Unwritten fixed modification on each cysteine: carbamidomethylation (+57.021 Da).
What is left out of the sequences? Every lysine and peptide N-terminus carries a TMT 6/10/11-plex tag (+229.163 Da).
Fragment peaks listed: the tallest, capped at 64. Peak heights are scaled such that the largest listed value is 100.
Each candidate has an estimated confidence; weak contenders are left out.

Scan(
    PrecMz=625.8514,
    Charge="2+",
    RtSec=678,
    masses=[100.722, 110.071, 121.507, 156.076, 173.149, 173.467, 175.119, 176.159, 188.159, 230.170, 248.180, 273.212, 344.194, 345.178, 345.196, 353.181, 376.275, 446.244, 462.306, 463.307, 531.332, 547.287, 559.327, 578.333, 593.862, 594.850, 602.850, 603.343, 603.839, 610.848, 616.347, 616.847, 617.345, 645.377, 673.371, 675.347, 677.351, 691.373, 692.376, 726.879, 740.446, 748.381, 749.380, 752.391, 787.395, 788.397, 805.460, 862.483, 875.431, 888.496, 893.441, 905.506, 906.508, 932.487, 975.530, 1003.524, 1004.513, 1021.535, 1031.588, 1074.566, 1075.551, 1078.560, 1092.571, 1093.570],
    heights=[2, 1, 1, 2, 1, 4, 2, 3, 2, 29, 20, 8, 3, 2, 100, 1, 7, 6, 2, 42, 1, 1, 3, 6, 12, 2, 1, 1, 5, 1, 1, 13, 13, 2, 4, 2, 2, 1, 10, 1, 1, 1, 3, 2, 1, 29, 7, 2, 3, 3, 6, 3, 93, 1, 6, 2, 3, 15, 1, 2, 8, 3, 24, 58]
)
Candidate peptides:
1) N(deam)TLNDSK, 99%
Error: -3.0 ppm; Explained intensity: 62%; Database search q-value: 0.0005; Protein's organism: Chaetomium thermophilum; Observed mass: 1249.688 Da; Residues the ladder does not order: none
Ions assigned:
- b1+, 345.196
- y6+, 906.508
- y2+, 463.307
- b5+, 788.397
- tag ion, 230.170
- p-NH3++, 617.345
- p-H2O++, 616.847
- y4+, 692.376
- y5+, 805.460
- y1+, 376.275
- y3+, 578.333
- b2+, 446.244
- b4+, 673.371
- b3+, 559.327
- y6-H2O+, 888.496
- b6+, 875.431
- y4-NH3+, 675.347
- a4+, 645.377
- a3+, 531.332

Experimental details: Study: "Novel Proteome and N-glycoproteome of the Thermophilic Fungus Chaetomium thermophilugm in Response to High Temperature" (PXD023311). Taxon: Thermochaetoides thermophila. The proteins were cleaved with trypsin. Instrument: Q Exactive Plus; fragmentation: HCD.